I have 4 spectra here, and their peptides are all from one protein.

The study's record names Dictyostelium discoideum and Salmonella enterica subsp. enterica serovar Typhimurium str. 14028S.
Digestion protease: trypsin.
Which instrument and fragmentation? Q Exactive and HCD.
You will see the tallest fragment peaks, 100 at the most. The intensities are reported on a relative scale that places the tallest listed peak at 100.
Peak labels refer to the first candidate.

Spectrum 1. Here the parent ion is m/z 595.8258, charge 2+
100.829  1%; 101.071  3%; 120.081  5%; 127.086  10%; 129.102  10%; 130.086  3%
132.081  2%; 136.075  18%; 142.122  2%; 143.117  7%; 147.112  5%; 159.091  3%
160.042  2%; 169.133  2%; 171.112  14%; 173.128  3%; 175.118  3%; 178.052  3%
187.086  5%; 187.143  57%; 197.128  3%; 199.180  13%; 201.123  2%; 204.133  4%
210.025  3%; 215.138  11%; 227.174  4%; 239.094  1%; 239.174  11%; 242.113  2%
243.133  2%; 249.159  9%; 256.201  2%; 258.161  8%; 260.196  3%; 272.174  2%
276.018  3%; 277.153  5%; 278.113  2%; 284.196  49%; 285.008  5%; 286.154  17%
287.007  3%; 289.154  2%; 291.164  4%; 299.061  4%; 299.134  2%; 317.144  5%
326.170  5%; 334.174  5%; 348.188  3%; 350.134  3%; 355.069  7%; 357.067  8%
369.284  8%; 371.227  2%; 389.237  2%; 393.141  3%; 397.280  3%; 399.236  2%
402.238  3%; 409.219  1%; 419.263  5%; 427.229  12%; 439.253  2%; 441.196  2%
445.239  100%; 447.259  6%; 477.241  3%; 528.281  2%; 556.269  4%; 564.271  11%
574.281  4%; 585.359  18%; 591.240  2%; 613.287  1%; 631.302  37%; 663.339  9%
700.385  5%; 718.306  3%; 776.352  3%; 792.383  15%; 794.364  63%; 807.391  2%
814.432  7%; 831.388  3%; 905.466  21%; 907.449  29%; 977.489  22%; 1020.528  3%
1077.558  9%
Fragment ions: 129.102 is y1-H2O, 130.086 is y1-NH3, 136.075 is immonium Y, 143.117 is a2, 147.112 is y1, 171.112 is b2, 199.180 is int(II-CO), 204.133 is y2, 227.174 is int(II), 242.113 is int(PGS), 249.159 is int(IY-CO), 256.201 is a3, 277.153 is int(IY), 284.196 is b3, 291.164 is y3, 299.134 is int(PGSG), 334.174 is int(IYG), 348.188 is y4, 350.134 is int(YGE), 369.284 is a4, 397.280 is b4, 427.229 is y5-H2O, 445.239 is y5, 447.259 is int(GIIY), 556.269 is y6-H2O, 574.281 is y6, 613.287 is y7-H2O, 631.302 is y7, 776.352 is y8-H2O, 794.364 is y8, 907.449 is y9, 1020.528 is y10, 1077.558 is y11
Best candidate: IGIIYGEPGSGK [0.99]

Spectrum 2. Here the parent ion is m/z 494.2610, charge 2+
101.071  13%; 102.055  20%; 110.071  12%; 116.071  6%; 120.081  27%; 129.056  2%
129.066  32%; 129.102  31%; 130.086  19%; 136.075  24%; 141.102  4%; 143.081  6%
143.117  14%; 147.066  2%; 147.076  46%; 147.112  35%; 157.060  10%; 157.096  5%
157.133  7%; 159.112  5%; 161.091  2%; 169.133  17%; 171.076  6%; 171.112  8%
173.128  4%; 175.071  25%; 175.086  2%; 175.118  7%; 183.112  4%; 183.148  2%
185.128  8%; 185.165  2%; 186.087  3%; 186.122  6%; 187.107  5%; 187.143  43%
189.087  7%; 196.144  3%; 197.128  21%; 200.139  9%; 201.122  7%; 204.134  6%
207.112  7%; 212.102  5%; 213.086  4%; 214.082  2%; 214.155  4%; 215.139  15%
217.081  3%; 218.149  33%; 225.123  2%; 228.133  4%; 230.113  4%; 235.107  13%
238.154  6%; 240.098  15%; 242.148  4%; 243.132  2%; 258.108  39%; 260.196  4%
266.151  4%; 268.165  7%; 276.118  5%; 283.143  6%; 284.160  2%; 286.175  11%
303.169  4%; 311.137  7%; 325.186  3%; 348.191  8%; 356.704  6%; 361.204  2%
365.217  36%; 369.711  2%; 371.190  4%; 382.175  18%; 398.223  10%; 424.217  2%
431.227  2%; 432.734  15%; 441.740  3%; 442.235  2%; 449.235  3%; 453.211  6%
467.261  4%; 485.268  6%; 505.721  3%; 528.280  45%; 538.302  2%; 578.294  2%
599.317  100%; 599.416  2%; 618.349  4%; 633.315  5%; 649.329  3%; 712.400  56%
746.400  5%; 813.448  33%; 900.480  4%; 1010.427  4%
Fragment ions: 120.081 is immonium F, 129.102 is y1-H2O, 130.086 is y1-NH3, 136.075 is immonium Y, 147.076 is a2, 147.112 is y1, 157.060 is b2-H2O, 157.133 is int(LA-CO), 161.091 is int(ST-CO), 171.076 is int(ST-H2O), 175.071 is b2, 185.128 is int(LA), 187.143 is int(TL-CO), 189.087 is int(ST), 197.128 is int(TL-H2O), 200.139 is y2-H2O, 201.122 is y2-NH3, 207.112 is int(AY-CO), 215.139 is int(TL), 218.149 is y2, 235.107 is int(AY), 258.108 is b3-H2O, 268.165 is int(TLA-H2O), 276.118 is b3, 283.143 is int(YF-CO), 286.175 is int(TLA), 311.137 is int(YF), 348.191 is y3-NH3, 356.704 is y6++, 365.217 is y3, 371.190 is b4-H2O, 382.175 is int(AYF), 398.223 is y7-H2O++, 441.740 is y8-H2O++, 449.235 is int(TLAY), 453.211 is int(AYFA), 528.280 is y4, 599.317 is y5, 712.400 is y6, 813.448 is y7, 900.480 is y8
Best candidate: SSTLAYFAK [0.99]

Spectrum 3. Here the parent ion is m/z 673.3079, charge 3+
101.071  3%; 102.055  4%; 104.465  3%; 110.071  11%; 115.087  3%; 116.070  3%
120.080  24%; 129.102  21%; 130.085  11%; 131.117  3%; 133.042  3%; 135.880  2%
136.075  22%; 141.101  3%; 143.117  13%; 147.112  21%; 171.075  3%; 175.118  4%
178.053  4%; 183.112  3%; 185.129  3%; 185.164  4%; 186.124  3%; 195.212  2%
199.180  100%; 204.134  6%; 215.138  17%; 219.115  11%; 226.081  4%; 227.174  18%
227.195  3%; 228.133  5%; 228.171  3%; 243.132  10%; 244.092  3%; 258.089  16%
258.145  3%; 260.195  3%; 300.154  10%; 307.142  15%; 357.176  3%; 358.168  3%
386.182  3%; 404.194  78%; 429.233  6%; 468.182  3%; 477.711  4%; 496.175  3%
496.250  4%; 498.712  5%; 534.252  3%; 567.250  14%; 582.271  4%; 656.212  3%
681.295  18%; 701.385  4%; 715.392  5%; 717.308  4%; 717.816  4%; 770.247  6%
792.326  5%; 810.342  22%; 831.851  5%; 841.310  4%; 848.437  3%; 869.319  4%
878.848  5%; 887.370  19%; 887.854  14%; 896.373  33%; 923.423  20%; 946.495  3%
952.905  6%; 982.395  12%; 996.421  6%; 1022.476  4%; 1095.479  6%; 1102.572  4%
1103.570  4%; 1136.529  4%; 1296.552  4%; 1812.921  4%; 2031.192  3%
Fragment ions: 102.055 is immonium E, 110.071 is immonium H, 129.102 is y1-H2O, 130.085 is y1-NH3, 133.042 is immonium C(cam), 136.075 is immonium Y, 147.112 is y1, 199.180 is a2, 215.138 is int(IE-CO), 226.081 is int(EN-H2O), 227.174 is b2, 243.132 is int(IE), 244.092 is int(EN), 258.089 is int(PC(cam)), 307.142 is y2, 357.176 is int(IEN), 386.182 is y3-H2O, 404.194 is y3, 496.175 is int(ENDH), 498.712 is b8++, 567.250 is y4, 681.295 is y5, 717.308 is y11++, 717.816 is b12-NH3++, 792.326 is y6-H2O, 810.342 is y6, 831.851 is y13++, 887.370 is y14-H2O++, 887.854 is y14-NH3++, 896.373 is y14++, 923.423 is y7, 952.905 is y15++, 996.421 is b8, 1022.476 is y8, 1095.479 is b9, 1136.529 is y9, 1296.552 is y10
Best candidate: LIENDHC(cam)NVLENYPC(cam)K [0.99]

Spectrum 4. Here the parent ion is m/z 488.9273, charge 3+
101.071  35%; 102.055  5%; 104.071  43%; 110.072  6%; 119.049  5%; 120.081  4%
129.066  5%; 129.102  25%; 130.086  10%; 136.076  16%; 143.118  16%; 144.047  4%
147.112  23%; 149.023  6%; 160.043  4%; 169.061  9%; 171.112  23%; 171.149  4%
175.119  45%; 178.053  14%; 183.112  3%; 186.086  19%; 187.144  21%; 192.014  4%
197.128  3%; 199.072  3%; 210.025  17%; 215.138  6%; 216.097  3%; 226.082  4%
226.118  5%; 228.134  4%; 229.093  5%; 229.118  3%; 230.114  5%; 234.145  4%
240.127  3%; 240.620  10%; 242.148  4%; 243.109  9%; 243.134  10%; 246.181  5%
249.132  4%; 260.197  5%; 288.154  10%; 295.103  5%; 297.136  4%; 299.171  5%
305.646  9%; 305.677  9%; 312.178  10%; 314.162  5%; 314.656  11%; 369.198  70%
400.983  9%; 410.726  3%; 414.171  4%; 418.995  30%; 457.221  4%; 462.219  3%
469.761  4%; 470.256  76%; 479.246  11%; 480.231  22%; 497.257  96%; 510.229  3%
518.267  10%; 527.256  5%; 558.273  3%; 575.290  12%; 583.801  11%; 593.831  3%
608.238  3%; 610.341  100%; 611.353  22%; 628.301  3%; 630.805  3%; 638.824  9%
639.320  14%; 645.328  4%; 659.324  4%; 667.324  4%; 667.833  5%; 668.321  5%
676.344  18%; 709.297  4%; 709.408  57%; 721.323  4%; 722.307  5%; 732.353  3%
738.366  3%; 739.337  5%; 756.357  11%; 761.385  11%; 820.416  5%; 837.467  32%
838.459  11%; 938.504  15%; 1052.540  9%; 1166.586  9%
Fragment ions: 101.071 is immonium Q, 110.072 is immonium H, 143.118 is a2, 171.112 is b2, 175.119 is y1, 186.086 is int(GQ), 216.097 is int(NT), 228.134 is int(QV), 229.093 is int(NN), 230.114 is int(TQ), 240.620 is y4-NH3++, 242.148 is int(LQ), 243.109 is int(QN), 249.132 is y4++, 299.171 is b3, 305.677 is y5++, 312.178 is y2, 369.198 is y3, 410.726 is y7-NH3++, 414.171 is int(GQNN), 469.761 is y8++, 479.246 is y4-H2O, 480.231 is y4-NH3, 497.257 is y4, 510.229 is b5-NH3, 518.267 is y9-NH3++, 527.256 is b5, 575.290 is y10-NH3++, 583.801 is y10++, 610.341 is y5, 628.301 is b6, 638.824 is y11-H2O++, 639.320 is y11-NH3++, 667.833 is y12-NH3++, 676.344 is y12++, 709.408 is y6, 739.337 is b7-NH3, 756.357 is b7, 837.467 is y7
Best candidate: LGQNNTQVLQGHR [0.99]

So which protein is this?
NACHT domain-containing protein (DDB_G0293032, Q54CE3, Dictyostelium discoideum).